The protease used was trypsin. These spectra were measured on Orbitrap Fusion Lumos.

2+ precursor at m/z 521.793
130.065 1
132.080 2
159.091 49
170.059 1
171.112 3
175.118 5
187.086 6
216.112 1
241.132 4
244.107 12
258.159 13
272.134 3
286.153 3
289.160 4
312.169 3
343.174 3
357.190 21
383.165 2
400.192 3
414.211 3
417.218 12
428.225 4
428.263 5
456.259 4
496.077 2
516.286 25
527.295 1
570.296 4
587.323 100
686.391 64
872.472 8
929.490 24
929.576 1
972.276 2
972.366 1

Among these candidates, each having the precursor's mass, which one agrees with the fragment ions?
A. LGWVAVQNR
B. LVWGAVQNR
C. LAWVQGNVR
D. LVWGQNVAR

A (LGWVAVQNR). Matched ions (b and y): 12 for A, 8 for B, 2 for C and 4 for D.

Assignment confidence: 0.99
Fragment annotation: y1 at 175.118, y2 at 289.160, y3 at 417.218, y4 at 516.286, y5 at 587.323, y6 at 686.391, y7 at 872.472, y8 at 929.490, b2 at 171.112, b3 at 357.190, b4 at 456.259, b5 at 527.295, y2-NH3 at 272.134, y3-NH3 at 400.192, y5-NH3 at 570.296, y7-NH3^2 at 428.225, a4 at 428.263, internal GW-CO at 216.112, internal GW at 244.107, internal WV-CO at 258.159, internal WV at 286.153, internal GWV at 343.174, internal GWVA at 414.211, Imm-W at 159.091